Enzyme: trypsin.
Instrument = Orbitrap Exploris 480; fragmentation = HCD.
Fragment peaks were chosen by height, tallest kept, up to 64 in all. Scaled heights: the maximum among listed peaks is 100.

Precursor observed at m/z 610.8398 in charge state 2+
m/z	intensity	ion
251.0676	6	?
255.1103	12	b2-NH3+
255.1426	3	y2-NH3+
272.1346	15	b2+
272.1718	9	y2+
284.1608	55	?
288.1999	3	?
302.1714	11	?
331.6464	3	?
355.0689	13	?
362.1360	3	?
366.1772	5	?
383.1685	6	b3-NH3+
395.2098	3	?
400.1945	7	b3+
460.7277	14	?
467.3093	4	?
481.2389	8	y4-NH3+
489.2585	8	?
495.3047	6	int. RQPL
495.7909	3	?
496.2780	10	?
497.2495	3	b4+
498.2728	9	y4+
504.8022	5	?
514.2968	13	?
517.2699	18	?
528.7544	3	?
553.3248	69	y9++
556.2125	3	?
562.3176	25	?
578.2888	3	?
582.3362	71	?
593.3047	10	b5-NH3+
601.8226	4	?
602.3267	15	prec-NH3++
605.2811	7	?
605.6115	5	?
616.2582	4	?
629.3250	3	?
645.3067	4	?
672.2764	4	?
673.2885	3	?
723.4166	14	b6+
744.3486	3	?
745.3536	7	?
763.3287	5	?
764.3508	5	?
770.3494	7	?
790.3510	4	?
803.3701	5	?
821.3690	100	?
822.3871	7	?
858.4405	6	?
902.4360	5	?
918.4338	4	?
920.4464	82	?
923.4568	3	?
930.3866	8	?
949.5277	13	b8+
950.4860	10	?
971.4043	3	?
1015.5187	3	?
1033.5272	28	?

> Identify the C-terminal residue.
Proline, symbol P.

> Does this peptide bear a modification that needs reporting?
Modifications to report: none.

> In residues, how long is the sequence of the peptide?
Its length is 10 residues.

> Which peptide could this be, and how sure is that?
1) DRQPLIPERP, 99%

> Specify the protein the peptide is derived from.
NADH-quinone oxidoreductase subunit C (nuoC, A0A4Y6CT84), residues 149 to 158.

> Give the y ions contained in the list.
y2, y4 and y9.

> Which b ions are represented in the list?
b2, b3, b4, b6 and b8.

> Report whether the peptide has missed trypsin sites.
Number missed: 1, directly after R2.